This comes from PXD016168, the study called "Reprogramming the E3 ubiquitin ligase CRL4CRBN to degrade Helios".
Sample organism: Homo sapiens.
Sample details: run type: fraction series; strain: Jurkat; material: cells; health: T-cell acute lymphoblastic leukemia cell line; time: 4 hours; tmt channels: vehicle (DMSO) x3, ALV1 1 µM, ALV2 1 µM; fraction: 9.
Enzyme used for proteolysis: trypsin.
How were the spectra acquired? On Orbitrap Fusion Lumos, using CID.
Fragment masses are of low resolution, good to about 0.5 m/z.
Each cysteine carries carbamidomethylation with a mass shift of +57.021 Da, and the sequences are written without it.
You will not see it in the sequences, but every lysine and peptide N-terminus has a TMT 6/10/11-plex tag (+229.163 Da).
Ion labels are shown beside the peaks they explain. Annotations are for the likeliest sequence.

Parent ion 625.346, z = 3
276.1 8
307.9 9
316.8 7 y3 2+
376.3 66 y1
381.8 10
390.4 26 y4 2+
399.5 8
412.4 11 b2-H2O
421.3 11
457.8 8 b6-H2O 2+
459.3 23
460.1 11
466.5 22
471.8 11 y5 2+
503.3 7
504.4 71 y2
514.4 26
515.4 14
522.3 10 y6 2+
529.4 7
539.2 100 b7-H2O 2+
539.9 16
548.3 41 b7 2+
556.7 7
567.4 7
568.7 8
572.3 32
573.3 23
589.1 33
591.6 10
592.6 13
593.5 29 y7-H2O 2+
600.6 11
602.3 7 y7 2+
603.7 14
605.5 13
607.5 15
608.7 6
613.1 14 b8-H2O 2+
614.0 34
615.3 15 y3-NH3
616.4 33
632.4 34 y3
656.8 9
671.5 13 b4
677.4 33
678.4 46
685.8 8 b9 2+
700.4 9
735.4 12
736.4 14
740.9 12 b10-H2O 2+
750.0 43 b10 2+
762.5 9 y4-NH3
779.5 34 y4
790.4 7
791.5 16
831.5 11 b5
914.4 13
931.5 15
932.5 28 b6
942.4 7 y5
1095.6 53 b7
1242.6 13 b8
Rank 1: VTQLCTYFQQK
Reliability: 99%
Molecular formula: C79[13C]8H138N18[15N]2O23S
Calculated monoisotopic mass: 1873.0174 Da
Matched intensity: 53%
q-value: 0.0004
Protein: INO80 complex subunit D (INO80D, Q53TQ3)
Protein positions: 371-381
Taxon: Homo sapiens
Observed mass: 1873.016 Da
Residues whose order the peaks leave open: V1-L4